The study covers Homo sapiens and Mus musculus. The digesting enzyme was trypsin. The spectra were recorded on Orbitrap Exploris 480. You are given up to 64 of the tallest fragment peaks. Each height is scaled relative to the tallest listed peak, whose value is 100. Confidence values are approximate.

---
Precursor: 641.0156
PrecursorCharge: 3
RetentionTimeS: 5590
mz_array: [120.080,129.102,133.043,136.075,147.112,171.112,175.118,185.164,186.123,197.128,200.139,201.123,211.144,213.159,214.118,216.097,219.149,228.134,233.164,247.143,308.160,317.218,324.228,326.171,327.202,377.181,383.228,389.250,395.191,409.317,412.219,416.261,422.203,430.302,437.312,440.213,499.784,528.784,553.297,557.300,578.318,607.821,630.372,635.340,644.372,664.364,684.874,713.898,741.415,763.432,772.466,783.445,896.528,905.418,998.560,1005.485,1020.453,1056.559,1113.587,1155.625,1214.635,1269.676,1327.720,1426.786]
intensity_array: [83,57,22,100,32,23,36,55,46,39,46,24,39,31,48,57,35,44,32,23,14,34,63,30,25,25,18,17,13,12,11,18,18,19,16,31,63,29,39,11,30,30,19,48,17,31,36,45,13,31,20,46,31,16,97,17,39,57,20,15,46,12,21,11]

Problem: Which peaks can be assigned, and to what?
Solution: 129.102 -> y1-18, 133.043 -> imm C(cam), 147.112 -> y1, 197.128 -> a2, 308.160 -> b3-18, 326.171 -> b3, 327.202 -> internal-NLV, 389.250 -> y3, 412.219 -> a4, 422.203 -> b4-18, 440.213 -> b4, 528.784 -> y9(2+), 553.297 -> b5, 578.318 -> y10(2+), 635.340 -> y11(2+), 684.874 -> y12(2+), 741.415 -> y13(2+), 783.445 -> y7, 896.528 -> y8, 1056.559 -> y9, 1155.625 -> y10, 1269.676 -> y11

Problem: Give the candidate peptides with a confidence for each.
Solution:
1. [Gln->pyro-Glu]-QLTNLVNVC[Carbamidomethyl]LGSHINKK 99%
Probably co-isolated: LGVQVVITDPEKLDQIR (3+, m/z 641.70): 171.112 -> b2, 175.118 -> y1, 416.261 -> y3, 644.372 -> y5, 772.466 -> y6, 998.560 -> y8, 1113.587 -> y9, 1214.635 -> y10, 1327.720 -> y11, 1426.786 -> y12